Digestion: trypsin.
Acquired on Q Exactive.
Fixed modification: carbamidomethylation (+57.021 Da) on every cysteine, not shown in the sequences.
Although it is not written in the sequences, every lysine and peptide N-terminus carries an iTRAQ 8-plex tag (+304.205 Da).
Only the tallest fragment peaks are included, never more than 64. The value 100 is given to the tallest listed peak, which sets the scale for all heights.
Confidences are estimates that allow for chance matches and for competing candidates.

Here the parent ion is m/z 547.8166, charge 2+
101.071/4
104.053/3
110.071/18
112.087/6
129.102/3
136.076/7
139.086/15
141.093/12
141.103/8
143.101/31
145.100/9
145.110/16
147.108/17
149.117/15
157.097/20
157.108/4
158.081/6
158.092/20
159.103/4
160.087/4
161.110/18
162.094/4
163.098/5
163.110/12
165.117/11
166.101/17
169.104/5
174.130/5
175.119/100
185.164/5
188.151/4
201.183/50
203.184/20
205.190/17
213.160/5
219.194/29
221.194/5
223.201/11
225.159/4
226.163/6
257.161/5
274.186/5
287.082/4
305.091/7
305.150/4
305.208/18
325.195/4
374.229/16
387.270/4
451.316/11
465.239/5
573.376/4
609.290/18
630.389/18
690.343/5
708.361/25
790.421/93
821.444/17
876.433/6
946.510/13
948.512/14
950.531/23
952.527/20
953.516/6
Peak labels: y1 (175.119), y2 (274.186), y3 (387.270), y5 (573.376), y6 (630.389), b1 (465.239), b3 (609.290), b4 (708.361), b5 (821.444), y1-H2O (157.108), y1-NH3 (158.092), y2-NH3 (257.161), b4-H2O (690.343), imm(R-NH3) (112.087), whole tag (305.208)
First choice: CGSVLVR
ID confidence: 98%
Elemental formula: C39[13C]7H83N14[15N]O13S | Monoisotopic mass: 1093.6221 Da | Matched intensity: 28% | Bond coverage: 6 of 6 | Neutral mass: 1093.619 Da | Order not fixed by the main ion series: none